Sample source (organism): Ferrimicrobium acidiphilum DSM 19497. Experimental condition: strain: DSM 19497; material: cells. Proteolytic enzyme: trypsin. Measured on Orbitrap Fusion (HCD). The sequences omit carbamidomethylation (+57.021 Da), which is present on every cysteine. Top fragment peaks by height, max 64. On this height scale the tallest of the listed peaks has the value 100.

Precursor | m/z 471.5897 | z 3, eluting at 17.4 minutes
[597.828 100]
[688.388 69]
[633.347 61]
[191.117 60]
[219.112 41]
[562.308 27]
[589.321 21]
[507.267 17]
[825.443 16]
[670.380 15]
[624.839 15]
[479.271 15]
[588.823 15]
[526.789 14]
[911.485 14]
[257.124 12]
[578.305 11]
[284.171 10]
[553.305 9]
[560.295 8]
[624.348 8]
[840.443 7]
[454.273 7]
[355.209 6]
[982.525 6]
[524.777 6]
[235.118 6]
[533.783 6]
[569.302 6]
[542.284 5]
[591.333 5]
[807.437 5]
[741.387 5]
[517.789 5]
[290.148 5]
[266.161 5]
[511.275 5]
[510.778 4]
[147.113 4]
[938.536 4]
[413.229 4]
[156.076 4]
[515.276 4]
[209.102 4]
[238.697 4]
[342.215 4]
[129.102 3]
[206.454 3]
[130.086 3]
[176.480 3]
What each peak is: y1 +K (147.113), y2 +H (284.171), y3 +A (355.209), y4 +V (454.273), y5 +H (591.333), y6 +P (688.388), y7 +H (825.443), y7(2+) (413.229), y8 +L (938.536), y9(2+) +N (526.789), y10(2+) +A (562.308), y11(2+) +A (597.828), y12(2+) +A (633.347), b2 +FA (219.112), b3 +A (290.148), y1-H2O (129.102), y1-NH3 (130.086), y2-H2O (266.161), y11-NH3(2+) (589.321), y12-NH3(2+) (624.839), a2 (191.117), int. AH (209.102), int. HP (235.118), int. AAN (257.124), int. PHVAH (542.284)
Peptide matches:
1. FAAANLHPHVAHK	99%
Molecular formula: C65H97N21O15 | Mass error: -0.0 ppm | Backbone bonds with an ion: 12 of 12 | Organism: Ferrimicrobium acidiphilum | Stretches of unproven order: none